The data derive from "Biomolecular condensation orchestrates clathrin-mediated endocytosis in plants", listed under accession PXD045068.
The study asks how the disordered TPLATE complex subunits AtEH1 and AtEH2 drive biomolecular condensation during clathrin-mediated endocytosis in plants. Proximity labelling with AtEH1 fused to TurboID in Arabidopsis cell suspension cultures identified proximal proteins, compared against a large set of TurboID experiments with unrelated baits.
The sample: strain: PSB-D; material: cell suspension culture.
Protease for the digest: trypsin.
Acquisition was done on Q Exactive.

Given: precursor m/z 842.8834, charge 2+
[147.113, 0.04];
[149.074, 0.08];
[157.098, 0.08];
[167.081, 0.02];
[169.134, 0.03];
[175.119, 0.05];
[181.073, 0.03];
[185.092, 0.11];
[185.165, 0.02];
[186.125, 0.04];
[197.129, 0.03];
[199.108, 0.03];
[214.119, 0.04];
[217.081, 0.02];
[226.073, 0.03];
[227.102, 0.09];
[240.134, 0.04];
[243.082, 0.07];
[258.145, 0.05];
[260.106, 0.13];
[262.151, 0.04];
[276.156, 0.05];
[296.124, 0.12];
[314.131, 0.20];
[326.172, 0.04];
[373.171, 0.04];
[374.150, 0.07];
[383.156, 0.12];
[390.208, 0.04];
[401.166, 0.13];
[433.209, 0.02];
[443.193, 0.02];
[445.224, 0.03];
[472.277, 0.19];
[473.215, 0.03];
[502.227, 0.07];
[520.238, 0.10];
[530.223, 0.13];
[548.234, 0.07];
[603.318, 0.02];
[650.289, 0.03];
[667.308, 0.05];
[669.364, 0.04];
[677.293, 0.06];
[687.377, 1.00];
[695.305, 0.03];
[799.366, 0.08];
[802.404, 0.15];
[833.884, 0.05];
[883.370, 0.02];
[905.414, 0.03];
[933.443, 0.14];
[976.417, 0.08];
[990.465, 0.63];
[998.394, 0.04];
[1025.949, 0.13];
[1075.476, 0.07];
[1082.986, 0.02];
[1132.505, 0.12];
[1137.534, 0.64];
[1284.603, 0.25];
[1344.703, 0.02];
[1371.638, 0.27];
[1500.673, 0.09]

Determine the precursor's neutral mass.
Using (m/z − 1.00728) × 2, the mass is 1683.752 Da.

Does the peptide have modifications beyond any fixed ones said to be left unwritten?
No, nothing to report.

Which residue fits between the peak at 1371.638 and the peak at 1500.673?
Taking the difference yields 129.035, in agreement with glutamate (E), residue mass 129.043.

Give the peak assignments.
175.119 → y1
262.151 → y2
390.208 → y3
687.377 → y6
802.404 → y7
933.443 → y8
990.465 → y9
1137.534 → y10
1284.603 → y11
1371.638 → y12
1500.673 → y13
799.366 → y14²⁺
185.092 → b2
314.131 → b3
401.166 → b4
548.234 → b5
695.305 → b6
883.370 → b8
998.394 → b9
669.364 → y6-H2O
167.081 → b2-H2O
296.124 → b3-H2O
383.156 → b4-H2O
530.223 → b5-H2O
677.293 → b6-H2O
157.098 → a2
373.171 → a4
520.238 → a5
667.308 → a6
833.884 → precursor-H2O²⁺
199.108 → int(PE-CO)
217.081 → int(ES)
227.102 → int(PE)

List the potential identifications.
SPESFFGMDPSLQSR
How sure: 99%
Also possible: none found

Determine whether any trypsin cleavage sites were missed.
Missed sites: 0.

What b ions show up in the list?
b2, b3, b4, b5, b6, b8 and b9.